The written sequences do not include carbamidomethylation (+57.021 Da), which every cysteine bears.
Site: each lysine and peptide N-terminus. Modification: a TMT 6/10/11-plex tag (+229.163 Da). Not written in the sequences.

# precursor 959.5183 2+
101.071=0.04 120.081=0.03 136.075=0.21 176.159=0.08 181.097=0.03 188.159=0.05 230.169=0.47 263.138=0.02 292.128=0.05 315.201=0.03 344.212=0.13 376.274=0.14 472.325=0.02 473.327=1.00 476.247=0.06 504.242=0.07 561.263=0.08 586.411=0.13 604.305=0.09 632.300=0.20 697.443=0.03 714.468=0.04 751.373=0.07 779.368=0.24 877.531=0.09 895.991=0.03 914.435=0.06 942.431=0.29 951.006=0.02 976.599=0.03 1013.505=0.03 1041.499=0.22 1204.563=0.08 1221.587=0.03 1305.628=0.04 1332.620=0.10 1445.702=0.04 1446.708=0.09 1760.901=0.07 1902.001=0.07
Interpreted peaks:
Q immonium: 101.071
F immonium: 120.081
Y immonium: 136.075
cleaved tag: 230.169
int(YV): 263.138
int(YQ): 292.128
b1: 344.212
y1: 376.274
y2: 473.327
a2: 476.247
b2: 504.242
b3: 561.263
y3: 586.411
a4: 604.305
b4: 632.300
y4-NH3: 697.443
y4: 714.468
a5: 751.373
b5: 779.368
y5: 877.531
a6: 914.435
b6: 942.431
precursor-NH3²⁺: 951.006
y6: 976.599
a7: 1013.505
b7: 1041.499
b8: 1204.563
b9: 1332.620
b10: 1445.702
Matches:
1. NCGAFYVYQLPK, 99%
Elemental formula: C84[13C]8H138N18[15N]2O22S
Precursor mass error: -0.2 ppm
Bond coverage: 11 of 11
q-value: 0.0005
Measured neutral mass: 1917.022 Da
Residues the ladder does not order: none

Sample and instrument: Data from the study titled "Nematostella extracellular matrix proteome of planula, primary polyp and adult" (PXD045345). The sample was obtained from Nematostella vectensis. Conditions of this sample: material: decellularized mesoglea (extracellular matrix). Enzyme used for proteolysis: trypsin. The measurements were made on Q Exactive.